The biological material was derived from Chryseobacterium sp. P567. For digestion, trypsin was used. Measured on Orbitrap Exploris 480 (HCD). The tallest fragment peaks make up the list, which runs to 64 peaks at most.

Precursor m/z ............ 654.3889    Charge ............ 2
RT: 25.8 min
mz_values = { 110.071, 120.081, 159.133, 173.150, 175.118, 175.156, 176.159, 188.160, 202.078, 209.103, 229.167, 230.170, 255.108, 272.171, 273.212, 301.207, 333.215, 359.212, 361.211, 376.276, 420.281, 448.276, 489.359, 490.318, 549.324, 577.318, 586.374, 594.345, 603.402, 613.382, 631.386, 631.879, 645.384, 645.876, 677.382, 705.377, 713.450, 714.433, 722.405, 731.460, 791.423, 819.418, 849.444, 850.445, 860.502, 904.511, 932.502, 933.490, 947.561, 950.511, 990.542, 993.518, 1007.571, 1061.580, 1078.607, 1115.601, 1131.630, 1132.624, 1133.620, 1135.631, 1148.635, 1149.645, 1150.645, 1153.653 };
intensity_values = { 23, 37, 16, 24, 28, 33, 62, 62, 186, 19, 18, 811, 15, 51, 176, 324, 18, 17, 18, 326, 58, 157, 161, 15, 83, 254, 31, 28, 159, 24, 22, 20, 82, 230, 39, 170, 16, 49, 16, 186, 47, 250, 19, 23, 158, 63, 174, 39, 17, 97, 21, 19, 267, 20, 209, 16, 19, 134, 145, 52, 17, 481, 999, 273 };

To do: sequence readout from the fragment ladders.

The precursor ion (m/z 654.3889, charge 2+) has a neutral mass of 1306.763 Da.

Beginning at water plus a proton (19.018), read the y ions from the C-terminus:
y1 376.276: +357.258 = K(+229.16)
y2 489.359: +113.083 = L/I
y3 603.402: +114.043 = N
y4 731.460: +128.058 = Q
y5 860.502: +129.042 = E
y6 1007.571: +147.069 = F
Final y -> MH+: 300.20 = A with the terminal +229.16

b series, N-terminal end first, starting from the mass of a proton (1.007):
b1 301.207: +300.200 = A with the terminal +229.16
b2 448.276: +147.069 = F
b3 577.318: +129.042 = E
b4 705.377: +128.059 = Q
b5 819.418: +114.041 = N
b6 932.502: +113.084 = L/I
Step from the final b ion to the whole peptide (MH+ - H2O): 357.26 = K(+229.16)

Match = [TMT6plex]-AFEQNLK[TMT6plex], mass (calc.) = 1306.765 Da. Telling L from I takes more than these masses.

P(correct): 99%
Ions assigned: y1 = 376.276 | y2 = 489.359 | y3 = 603.402 | y4 = 731.460 | y5 = 860.502 | y6 = 1007.571 | b1 = 301.207 | b2 = 448.276 | b3 = 577.318 | b4 = 705.377 | b5 = 819.418 | b6 = 932.502 | y3-17 = 586.374 | y4-18 = 713.450 | y4-17 = 714.433 | y6-17 = 990.542 | a1 = 273.212 | a2 = 420.281 | a3 = 549.324 | a4 = 677.382 | a5 = 791.423 | a6 = 904.511 | precursor-18(2+) = 645.384 | precursor-17(2+) = 645.876 | immonium F = 120.081 | cleaved tag = 230.170